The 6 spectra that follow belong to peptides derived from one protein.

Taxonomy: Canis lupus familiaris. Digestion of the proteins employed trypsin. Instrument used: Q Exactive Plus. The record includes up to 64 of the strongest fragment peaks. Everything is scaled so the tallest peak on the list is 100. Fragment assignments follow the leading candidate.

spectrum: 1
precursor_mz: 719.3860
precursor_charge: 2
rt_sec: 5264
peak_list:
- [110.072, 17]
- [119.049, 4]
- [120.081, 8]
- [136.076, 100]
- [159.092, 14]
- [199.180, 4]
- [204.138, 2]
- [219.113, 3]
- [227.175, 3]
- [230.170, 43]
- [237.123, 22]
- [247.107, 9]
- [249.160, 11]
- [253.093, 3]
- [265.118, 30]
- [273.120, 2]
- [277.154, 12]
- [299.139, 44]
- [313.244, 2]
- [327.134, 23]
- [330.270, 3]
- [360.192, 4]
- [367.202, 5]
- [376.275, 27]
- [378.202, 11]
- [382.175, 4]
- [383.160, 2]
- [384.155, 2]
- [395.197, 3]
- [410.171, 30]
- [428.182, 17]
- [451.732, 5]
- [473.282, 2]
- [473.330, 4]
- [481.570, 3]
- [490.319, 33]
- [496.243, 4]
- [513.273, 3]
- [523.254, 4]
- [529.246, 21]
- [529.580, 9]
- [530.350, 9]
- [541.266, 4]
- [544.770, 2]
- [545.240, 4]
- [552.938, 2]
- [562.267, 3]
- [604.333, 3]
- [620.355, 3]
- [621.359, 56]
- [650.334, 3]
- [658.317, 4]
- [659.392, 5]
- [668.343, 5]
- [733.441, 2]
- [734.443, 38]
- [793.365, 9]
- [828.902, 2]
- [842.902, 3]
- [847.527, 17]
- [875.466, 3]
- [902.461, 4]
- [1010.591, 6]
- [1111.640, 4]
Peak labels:
376.275: y1+
490.319: y2+
621.359: y3+
734.443: y4+
847.527: y5+
1010.591: y6+
1111.640: y7+
327.134: b2+
428.182: b3+
604.333: y3-NH3+
410.171: b3-H2O+
299.139: a2+
199.180: int. LI-CO
227.175: int. LI
237.123: int. YT-CO
247.107: int. YT-H2O
249.160: int. YL-CO
265.118: int. YT
277.154: int. YL
360.192: int. TYL-H2O
378.202: int. TYL
541.266: int. YTYL
136.076: imm(Y)
230.170: cleaved tag
Peptide call: YYTYLIMNK[+229.1629]
Posterior probability: 0.99
Next best: nothing close

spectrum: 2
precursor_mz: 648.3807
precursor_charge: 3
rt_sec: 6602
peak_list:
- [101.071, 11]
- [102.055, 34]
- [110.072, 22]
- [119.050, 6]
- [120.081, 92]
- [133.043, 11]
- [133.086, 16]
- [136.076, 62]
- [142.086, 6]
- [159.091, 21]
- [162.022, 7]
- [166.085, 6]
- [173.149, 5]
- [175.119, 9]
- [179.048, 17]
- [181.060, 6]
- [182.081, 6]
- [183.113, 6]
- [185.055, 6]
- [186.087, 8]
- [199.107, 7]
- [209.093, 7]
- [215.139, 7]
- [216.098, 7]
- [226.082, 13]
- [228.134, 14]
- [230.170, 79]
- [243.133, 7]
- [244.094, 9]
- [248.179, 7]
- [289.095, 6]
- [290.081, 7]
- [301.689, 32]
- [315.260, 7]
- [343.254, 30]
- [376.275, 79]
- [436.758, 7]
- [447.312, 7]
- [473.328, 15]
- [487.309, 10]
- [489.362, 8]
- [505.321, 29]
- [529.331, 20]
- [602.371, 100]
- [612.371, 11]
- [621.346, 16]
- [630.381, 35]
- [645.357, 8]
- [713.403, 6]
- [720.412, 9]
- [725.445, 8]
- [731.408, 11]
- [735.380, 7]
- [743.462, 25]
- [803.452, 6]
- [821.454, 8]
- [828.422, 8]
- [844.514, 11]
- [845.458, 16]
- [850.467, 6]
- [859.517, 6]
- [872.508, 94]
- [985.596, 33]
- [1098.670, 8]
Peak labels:
376.275: y1+
505.321: y2+
602.371: y3+
301.689: y3++
731.408: y4+
845.458: y5+
343.254: b1+
529.331: b2+
630.381: b3+
743.462: b4+
872.508: b5+
985.596: b6+
1098.670: b7+
487.309: y2-H2O+
713.403: y4-H2O+
828.422: y5-NH3+
612.371: b3-H2O+
725.445: b4-H2O+
315.260: a1+
844.514: a5+
215.139: int. TI
216.098: int. NE-CO
226.082: int. NE-H2O
228.134: int. LN
243.133: int. IE
244.094: int. NE
102.055: imm(E)
159.091: imm(W)
230.170: cleaved tag
Peptide call: [+229.1629]-LWTIEILNEPEK[+229.1629]
Posterior probability: 0.99
Next best: nothing close

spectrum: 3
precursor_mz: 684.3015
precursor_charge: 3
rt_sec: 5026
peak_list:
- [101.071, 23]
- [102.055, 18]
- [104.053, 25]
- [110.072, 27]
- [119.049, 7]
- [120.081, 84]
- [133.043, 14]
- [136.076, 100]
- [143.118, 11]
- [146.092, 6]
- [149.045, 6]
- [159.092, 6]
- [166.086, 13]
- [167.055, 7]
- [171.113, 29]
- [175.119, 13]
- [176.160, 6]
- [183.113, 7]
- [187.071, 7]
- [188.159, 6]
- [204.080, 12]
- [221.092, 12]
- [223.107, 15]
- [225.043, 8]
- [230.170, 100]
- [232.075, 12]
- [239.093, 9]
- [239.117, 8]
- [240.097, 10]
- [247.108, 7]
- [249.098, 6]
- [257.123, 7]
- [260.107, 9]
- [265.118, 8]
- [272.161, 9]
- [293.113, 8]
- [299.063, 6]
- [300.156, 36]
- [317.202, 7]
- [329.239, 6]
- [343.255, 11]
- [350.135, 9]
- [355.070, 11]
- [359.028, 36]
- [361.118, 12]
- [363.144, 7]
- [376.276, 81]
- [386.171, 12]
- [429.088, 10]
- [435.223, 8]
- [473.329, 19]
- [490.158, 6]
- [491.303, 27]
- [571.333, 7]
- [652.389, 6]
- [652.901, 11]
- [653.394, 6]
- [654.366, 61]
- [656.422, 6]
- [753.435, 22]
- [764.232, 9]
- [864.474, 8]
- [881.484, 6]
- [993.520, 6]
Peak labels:
376.276: y1+
491.303: y2+
654.366: y3+
753.435: y4+
232.075: b2+
361.118: b3+
490.158: b4+
764.232: b6+
864.474: y5-NH3+
133.043: a1+
204.080: a2+
257.123: int. QQ
260.107: int. MQ
101.071: imm(Q)
102.055: imm(E)
104.053: imm(M)
120.081: imm(F)
136.076: imm(Y)
230.170: cleaved tag
Peptide call: C[+57.0215]AEENC[+57.0215]FMQQVYDK[+229.1629]
Posterior probability: 0.99
Next best: nothing close

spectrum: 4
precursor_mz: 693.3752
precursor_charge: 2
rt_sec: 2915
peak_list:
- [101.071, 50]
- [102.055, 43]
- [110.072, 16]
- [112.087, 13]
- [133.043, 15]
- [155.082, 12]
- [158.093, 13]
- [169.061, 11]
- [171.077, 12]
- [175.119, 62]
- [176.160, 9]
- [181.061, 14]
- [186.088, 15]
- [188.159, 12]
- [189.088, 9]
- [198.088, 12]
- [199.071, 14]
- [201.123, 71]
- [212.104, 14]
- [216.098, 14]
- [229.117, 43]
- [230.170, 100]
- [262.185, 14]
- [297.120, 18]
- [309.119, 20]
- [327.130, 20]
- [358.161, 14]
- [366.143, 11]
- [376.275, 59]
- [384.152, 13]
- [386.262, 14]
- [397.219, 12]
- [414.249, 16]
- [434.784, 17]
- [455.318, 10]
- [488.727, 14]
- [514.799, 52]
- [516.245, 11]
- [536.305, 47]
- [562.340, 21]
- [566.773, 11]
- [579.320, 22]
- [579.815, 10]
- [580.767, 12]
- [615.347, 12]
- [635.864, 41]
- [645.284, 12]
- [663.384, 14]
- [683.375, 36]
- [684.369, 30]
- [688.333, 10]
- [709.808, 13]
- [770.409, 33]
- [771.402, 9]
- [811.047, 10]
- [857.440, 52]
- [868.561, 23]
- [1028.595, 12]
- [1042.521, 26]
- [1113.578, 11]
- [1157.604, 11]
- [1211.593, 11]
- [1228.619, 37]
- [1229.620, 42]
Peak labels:
175.119: y1+
414.249: y4+
386.262: y5++
868.561: y6+
434.784: y6++
1028.595: y7+
514.799: y7++
579.320: y8++
635.864: y9++
229.117: b2+
358.161: b3+
158.093: y1-NH3+
397.219: y4-NH3+
201.123: a2+
684.369: precursor-H2O++
102.055: imm(E)
112.087: imm(R-NH3)
133.043: imm(C(cam))
230.170: cleaved tag
Peptide call: DLEC[+57.0215]PK[+229.1629]PAAR
Posterior probability: 0.99
Next best: nothing close

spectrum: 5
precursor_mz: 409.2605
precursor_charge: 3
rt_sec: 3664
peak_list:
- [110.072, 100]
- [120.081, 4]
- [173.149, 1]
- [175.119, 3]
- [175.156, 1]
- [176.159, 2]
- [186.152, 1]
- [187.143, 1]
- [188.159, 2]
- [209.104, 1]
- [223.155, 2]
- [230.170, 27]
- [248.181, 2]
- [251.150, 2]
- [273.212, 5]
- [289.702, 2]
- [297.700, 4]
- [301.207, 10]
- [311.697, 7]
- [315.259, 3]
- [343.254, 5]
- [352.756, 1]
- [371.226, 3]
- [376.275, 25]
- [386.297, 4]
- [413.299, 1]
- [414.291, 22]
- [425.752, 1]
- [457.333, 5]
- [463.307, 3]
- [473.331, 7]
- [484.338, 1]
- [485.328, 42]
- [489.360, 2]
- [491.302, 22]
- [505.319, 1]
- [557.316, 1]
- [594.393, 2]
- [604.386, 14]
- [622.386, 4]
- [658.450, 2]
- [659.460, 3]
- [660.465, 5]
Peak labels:
376.275: y1+
491.302: y2+
604.386: y3+
371.226: y4++
301.207: b1+
414.291: b2+
485.328: b3+
622.386: b4+
311.697: b4++
425.752: b6++
273.212: a1+
386.297: a2+
457.333: a3+
594.393: a4+
209.104: int. AH
223.155: int. HL-CO
251.150: int. HL
110.072: imm(H)
230.170: cleaved tag
Peptide call: [+229.1629]-ALAHLDK[+229.1629]
Posterior probability: 0.99
Next best: nothing close

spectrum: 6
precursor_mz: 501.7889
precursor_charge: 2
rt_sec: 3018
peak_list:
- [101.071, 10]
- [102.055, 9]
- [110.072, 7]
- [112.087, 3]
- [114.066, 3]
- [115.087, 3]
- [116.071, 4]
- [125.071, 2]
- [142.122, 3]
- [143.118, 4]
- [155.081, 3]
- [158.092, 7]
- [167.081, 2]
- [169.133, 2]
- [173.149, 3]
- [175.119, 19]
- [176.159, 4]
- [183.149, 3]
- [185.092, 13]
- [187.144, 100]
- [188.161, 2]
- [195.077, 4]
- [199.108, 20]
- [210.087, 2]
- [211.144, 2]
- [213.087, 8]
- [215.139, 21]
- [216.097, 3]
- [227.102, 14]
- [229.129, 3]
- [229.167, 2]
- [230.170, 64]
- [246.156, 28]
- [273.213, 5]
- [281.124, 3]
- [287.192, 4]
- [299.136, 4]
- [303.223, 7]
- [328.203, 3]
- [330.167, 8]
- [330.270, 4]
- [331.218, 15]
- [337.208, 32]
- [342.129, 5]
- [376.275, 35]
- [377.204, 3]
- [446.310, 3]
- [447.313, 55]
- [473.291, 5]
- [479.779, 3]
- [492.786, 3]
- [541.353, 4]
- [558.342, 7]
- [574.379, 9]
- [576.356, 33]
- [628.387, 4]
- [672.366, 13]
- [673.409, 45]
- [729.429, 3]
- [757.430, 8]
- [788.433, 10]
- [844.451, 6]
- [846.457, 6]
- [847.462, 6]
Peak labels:
376.275: y1+
447.313: y2+
576.356: y3+
673.409: y4+
337.208: y4++
788.433: y5+
215.139: b2+
330.167: b3+
558.342: y3-H2O+
328.203: y4-H2O++
187.144: a2+
492.786: precursor-H2O++
185.092: int. DP-CO
199.108: int. PE-CO
213.087: int. DP
227.102: int. PE
342.129: int. DPE
102.055: imm(E)
230.170: cleaved tag
Peptide call: TLDPEAK[+229.1629]
Posterior probability: 0.98
Next best: nothing close

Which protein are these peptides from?
Complement C3 (C3, A0A8C0NYP3).